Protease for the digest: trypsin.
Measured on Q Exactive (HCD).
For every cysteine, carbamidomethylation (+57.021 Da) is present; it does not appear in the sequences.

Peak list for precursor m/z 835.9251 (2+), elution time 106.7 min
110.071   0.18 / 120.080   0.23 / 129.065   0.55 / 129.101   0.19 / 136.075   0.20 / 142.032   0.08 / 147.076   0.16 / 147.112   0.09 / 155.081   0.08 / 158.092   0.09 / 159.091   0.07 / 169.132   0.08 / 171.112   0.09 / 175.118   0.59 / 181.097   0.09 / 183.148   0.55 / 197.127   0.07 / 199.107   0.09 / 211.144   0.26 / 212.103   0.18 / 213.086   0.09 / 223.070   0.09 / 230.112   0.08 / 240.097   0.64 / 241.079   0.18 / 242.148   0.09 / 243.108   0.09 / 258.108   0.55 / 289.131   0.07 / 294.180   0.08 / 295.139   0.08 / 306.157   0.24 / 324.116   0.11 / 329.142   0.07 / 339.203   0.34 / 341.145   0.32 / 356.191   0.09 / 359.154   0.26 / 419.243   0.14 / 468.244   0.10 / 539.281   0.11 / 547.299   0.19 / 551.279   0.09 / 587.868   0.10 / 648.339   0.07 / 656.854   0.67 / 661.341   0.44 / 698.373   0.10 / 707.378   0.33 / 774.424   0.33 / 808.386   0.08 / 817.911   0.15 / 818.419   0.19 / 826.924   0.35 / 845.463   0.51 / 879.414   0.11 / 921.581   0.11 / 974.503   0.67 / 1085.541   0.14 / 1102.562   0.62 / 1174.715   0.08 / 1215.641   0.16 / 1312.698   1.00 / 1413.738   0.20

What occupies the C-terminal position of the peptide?
R (arginine).

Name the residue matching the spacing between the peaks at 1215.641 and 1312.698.
The spacing of 97.057 matches proline (P), whose residue mass is 97.053.

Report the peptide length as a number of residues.
14 residues in total.

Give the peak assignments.
mz,ion
175.12,y1
306.16,y2
419.24,y3
547.30,y4
661.34,y5
774.42,y6
845.46,y7
974.50,y8
1102.56,y9
1215.64,y10
1312.70,y11
656.85,y11^2+
1413.74,y12
707.38,y12^2+
258.11,b2
359.15,b3
158.09,y1-NH3
289.13,y2-NH3
1085.54,y9-NH3
648.34,y11-NH3^2+
698.37,y12-H2O^2+
240.10,b2-H2O
241.08,b2-NH3
341.15,b3-H2O
551.28,b5-H2O
808.39,b7-H2O
879.41,b8-H2O
230.11,a2
826.92,prec-H2O^2+
171.11,int(TP-CO)
181.10,int(TP-H2O)
183.15,int(PL-CO)
199.11,int(TP)
211.14,int(PL)
242.15,int(LQ)
243.11,int(NQ)
329.14,int(QEA)
339.20,int(PLQ)
356.19,int(LNQ)
468.24,int(PLQE)
539.28,int(PLQEA)

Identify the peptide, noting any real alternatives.
EQTPLQEALNQLMR
Reliability: very strong, 99%

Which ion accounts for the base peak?
m/z 1312.698, ion y11, the last 11 residues (PLQEALNQLMR), charge 1+.